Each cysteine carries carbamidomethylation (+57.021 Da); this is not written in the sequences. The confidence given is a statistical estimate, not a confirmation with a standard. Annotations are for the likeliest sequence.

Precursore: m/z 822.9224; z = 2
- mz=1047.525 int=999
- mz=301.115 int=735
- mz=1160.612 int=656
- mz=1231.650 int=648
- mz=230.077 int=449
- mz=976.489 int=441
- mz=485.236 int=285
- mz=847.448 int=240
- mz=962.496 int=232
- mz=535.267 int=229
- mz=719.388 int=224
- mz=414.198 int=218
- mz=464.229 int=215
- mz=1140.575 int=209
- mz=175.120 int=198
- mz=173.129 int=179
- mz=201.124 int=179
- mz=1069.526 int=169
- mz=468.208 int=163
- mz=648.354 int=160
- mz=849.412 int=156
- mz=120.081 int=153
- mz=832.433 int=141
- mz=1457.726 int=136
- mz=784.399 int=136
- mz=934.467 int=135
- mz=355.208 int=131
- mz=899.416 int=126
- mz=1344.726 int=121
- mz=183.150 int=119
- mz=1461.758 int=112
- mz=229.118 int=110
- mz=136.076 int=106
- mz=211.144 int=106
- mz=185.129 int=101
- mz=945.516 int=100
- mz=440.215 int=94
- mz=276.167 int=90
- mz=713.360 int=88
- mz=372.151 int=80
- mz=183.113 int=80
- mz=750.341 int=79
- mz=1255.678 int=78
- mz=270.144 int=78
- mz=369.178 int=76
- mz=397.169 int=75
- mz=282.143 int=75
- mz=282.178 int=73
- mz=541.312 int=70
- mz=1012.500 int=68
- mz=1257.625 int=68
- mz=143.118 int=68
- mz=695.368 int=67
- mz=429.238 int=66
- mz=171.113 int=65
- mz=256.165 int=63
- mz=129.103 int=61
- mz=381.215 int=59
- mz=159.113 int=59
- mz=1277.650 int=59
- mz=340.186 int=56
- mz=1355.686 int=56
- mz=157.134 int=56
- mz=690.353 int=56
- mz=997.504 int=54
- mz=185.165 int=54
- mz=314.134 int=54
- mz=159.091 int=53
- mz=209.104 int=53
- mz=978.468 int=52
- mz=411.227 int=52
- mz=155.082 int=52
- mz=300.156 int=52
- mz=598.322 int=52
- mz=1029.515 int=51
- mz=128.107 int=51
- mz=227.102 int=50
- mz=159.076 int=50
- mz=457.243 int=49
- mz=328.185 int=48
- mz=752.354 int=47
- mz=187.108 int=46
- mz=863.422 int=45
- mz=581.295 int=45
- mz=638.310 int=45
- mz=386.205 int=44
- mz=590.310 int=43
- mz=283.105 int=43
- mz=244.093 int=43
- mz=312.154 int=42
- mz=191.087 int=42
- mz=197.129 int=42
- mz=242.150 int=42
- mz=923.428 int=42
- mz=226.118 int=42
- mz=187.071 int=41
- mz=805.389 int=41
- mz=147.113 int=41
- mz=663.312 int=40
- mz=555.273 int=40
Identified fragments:
157.134: AL-CO internal
175.120: y(1)
185.129: AL internal
230.077: b(2)
242.150: LAG internal
256.165: ALA internal
276.167: y(2)
283.105: b(3)-H2O
301.115: b(3)
386.205: a(4)
397.169: b(4)-NH3
414.198: b(4)
457.243: a(5)
464.229: y(4)
468.208: b(5)-NH3
485.236: b(5)
535.267: y(5)
581.295: b(6)-NH3
598.322: b(6)
648.354: y(6)
719.388: y(7)
847.448: y(8)
976.489: y(9)
997.504: b(10)
1029.515: y(10)-H2O
1047.525: y(10)
1160.612: y(11)
1231.650: y(12)
1344.726: y(13)
Hits: {"DNALAIAEQALAGMTR": 0.99}
Formula: C68H117N21O24S
Monoisotopic mass: 1643.8301 Da
Precursor mass error: +0.1 ppm
Cleavages seen: 13 of 15
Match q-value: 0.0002
Source protein: NB-ARC domain protein (SRIMR7_12925, A0ABY3YYC4)
Position in protein: 875-890
Observed mass: 1643.830 Da
Order taken from the database: D1-N2, G13-M14

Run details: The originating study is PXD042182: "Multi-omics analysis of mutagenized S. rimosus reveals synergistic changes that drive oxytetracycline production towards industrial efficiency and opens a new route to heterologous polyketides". The sample analysed here came from Streptomyces rimosus subsp. rimosus. Sample conditions: material: cells. The digest was prepared with trypsin. Spectrometer: Q Exactive HF. Multiply charged fragments may be listed at their singly charged m/z, since the data were charge-deconvoluted.